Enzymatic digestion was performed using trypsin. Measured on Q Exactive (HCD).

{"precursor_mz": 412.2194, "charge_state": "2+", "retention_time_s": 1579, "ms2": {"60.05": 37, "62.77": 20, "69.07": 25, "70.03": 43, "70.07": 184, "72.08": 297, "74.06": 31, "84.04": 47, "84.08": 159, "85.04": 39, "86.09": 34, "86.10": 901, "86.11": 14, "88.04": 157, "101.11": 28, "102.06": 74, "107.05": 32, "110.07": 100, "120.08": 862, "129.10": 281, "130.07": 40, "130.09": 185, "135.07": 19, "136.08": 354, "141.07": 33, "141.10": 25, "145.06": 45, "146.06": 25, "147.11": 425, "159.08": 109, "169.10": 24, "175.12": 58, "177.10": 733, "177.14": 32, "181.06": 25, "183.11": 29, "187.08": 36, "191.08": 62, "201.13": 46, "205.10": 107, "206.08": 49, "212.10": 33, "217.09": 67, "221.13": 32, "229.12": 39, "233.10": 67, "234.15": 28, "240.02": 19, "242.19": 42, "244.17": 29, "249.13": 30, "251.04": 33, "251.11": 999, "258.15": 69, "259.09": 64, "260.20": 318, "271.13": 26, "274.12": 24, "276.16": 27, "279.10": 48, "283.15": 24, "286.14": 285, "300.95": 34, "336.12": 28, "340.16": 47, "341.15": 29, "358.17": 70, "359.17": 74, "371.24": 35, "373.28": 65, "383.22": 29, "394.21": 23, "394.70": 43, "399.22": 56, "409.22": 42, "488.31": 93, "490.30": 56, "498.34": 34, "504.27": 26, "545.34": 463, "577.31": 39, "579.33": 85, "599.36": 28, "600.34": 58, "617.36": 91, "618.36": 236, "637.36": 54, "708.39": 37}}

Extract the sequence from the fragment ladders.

The precursor at m/z 412.2194 with charge 2+ has a neutral mass of 822.424 Da.

y ladder, starting at 19.018 for water plus a proton, read from the C-terminus:
y1 147.11: +128.09 = K
y2 260.20: +113.09 = L/I
y3 373.28: +113.08 = L/I
y4 488.31: +115.03 = D
y5 545.34: +57.03 = G
y6 708.39: +163.05 = Y
From the final y ion to the whole peptide (MH+): 115.04 = D

b series read N-terminus first; origin at a proton (1.007):
b2 279.10: +278.09 = a gap that could be D + Y, or F + M, or M + M(+15.99)
b3 336.12: +57.02 = G

The matching peptide is DYGDIIK; 822.412 Da is its calculated mass. Caveat: nothing in these steps tells L from I.

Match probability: 0.99
Peak labels: 84.08 is imm(K-NH3); 86.10 is imm(L/I); 88.04 is a1; 101.11 is imm(K); 129.10 is y1-H2O; 130.09 is y1-NH3; 136.08 is imm(Y); 147.11 is y1; 201.13 is DI-CO internal; 229.12 is DI internal; 242.19 is y2-H2O; 251.11 is a2; 260.20 is y2; 279.10 is b2; 286.14 is GDI internal; 336.12 is b3; 373.28 is y3; 488.31 is y4; 545.34 is y5; 708.39 is y6